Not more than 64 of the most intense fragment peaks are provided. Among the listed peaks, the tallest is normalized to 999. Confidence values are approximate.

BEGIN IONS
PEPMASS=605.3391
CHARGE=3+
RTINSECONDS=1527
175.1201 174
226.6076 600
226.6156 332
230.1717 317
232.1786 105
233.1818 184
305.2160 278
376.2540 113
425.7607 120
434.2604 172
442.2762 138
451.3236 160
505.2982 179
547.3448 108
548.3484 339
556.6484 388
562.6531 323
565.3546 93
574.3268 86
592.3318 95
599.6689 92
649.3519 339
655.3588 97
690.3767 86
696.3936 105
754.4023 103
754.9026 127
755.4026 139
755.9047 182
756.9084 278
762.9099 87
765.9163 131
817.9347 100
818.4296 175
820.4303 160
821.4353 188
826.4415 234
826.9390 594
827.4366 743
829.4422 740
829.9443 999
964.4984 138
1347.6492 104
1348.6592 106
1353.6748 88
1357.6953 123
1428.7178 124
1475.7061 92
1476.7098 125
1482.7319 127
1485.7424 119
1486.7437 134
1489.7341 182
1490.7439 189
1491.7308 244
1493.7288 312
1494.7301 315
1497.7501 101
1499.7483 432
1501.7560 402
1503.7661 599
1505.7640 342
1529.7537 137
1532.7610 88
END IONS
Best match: [TMTpro]-AESGLSDRK[TMTpro]DQ
Confidence: 0.90
Theoretical neutral mass: 1812.9827 Da
Precursor error: +7.0 ppm
Backbone bonds with an ion: 5 of 10
Organism: Mus musculus
Measured neutral mass: 1812.995 Da
Labelled peaks:
cleaved tag 305.2160
b(1) 376.2540
y(4)^2 425.7607
b(2) 505.2982
b(3) 592.3318
precursor-17^3 599.6689
b(4) 649.3519
y(9)^2 655.3588
b(7) 964.4984

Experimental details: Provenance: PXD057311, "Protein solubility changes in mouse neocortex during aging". The sample material stems from Mus musculus. Conditions of this sample: run type: fraction series; material: neocortex; fraction: basic pH fraction 54. Digest: trypsin. MS2 spectra: HCD, acquired on Orbitrap Exploris 480.